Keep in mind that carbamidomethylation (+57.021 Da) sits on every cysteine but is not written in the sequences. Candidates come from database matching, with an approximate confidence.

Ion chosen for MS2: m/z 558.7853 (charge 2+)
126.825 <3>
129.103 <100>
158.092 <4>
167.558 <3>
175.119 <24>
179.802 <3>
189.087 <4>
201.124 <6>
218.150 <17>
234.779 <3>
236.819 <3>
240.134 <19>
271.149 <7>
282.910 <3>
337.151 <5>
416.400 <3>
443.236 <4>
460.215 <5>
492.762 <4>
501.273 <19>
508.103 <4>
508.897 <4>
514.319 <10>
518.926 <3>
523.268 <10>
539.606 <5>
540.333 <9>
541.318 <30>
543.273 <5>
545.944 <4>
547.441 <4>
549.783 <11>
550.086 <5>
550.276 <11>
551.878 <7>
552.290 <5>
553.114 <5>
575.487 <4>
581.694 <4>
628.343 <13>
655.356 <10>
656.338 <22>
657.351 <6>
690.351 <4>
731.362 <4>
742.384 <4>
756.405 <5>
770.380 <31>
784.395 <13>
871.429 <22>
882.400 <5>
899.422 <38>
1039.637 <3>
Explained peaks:
218.15,y2 +KA
657.35,y6
501.27,y9^2 +TRS
460.22,b4
656.34,b6 +PV
770.38,b7 +N
899.42,b8 +E
201.12,y2-NH3
543.27,y5-NH3
492.76,y9-NH3^2
882.40,b8-NH3
189.09,a2
628.34,a6
742.38,a7
871.43,a8
549.78,p-H2O^2
550.28,p-NH3^2
Matches:
#1 DTRSPVNEKA 99%
Formula: C45H77N15O18
Share of listed intensity explained: 40%
Bonds covered: 5 of 9
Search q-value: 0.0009
From protein: Rapamycin-insensitive companion of mTOR (LOC113494981, A0A7E5VM20)
Location: 1739-1748
Precursor neutral mass: 1115.556 Da
Order not fixed by the main ion series: T2-S4, P5-V6, K9-A10

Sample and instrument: Derived from Trichoplusia ni. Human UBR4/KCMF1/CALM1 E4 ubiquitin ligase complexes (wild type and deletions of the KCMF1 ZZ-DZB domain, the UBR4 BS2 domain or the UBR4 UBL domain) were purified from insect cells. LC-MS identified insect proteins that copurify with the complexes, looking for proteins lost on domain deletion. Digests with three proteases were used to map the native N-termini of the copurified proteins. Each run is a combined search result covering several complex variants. Protein digestion was performed with Asp-N. Precursors were fragmented using HCD; instrument: Orbitrap Exploris 480.